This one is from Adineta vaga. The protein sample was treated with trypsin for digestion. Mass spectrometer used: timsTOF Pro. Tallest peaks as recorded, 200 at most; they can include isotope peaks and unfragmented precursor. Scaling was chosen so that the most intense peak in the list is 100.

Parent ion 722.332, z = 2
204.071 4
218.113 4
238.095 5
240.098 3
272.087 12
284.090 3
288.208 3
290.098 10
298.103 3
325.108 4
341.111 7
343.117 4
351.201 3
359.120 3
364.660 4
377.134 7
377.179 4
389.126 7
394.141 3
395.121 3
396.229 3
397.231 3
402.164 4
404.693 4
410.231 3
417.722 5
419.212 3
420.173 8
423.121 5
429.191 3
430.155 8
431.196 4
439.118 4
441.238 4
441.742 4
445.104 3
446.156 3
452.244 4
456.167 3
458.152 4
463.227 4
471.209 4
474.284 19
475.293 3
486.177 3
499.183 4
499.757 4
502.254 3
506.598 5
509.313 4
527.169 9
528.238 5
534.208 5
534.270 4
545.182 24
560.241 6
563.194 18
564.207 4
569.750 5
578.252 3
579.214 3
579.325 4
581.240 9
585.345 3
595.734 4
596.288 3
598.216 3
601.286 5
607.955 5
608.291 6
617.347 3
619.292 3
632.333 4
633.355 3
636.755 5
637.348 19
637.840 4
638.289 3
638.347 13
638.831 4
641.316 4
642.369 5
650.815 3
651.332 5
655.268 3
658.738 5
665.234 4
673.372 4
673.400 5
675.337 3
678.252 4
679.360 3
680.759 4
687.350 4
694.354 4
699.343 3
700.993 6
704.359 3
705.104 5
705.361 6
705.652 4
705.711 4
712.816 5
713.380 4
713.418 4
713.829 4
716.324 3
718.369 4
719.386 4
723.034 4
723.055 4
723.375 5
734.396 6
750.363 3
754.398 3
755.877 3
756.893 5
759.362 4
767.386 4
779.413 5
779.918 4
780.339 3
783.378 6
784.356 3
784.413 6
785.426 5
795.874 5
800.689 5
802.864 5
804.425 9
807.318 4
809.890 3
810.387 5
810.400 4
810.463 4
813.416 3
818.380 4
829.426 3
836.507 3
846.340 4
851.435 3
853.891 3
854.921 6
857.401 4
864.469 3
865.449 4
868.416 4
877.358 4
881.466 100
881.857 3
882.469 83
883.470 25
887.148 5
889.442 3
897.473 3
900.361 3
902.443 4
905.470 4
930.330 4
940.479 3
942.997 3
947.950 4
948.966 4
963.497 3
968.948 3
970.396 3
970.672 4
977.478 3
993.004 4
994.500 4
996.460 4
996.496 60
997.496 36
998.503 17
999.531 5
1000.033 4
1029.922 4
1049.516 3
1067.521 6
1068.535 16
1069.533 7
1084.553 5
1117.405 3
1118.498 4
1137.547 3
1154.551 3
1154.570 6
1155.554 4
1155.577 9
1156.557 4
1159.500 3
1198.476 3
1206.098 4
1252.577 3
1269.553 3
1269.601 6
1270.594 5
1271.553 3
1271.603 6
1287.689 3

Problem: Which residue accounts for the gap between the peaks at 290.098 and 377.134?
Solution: The residue mass of serine (S) is 87.032, which matches the gap of 87.036.

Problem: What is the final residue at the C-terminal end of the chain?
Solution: Arginine, i.e. R.

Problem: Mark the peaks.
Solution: y2 (288.21) | y3 (474.28) | y4 (637.35) | y5 (784.41) | y6 (881.47) | y6++ (441.24) | y7 (996.50) | y8 (1067.52) | y8++ (534.27) | y9 (1154.57) | y10 (1269.60) | b3 (290.10) | b4 (377.13) | b6 (563.19) | b8 (807.32) | b9 (970.40) | b11 (1269.55) | y5-NH3 (767.39) | y8-H2O (1049.52) | y9-NH3 (1137.55) | y10-NH3 (1252.58) | b3-H2O (272.09) | b4-H2O (359.12) | b5-H2O (430.16) | b6-H2O (545.18) | precursor-NH3++ (713.83) | internal ADPF (431.20) | y6++ isotope (441.74) | y4 isotope (638.35) | y6 isotope (882.47) | y6 2nd isotope (883.47) | y7 isotope (997.50) | y7 2nd isotope (998.50) | y10 isotope (1270.59) | y10 2nd isotope (1271.60)

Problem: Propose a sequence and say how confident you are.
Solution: SSDSADPFYWIR
Estimated probability: 99%

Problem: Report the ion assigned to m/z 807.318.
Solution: The peak at m/z 807.318 belongs to b8, i.e. the first 8 residues (SSDSADPF), charge 1+.

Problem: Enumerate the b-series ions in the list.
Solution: b3, b4, b6, b8, b9 and b11.

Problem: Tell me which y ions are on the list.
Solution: y2, y3, y4, y5, y6, y7, y8, y9 and y10.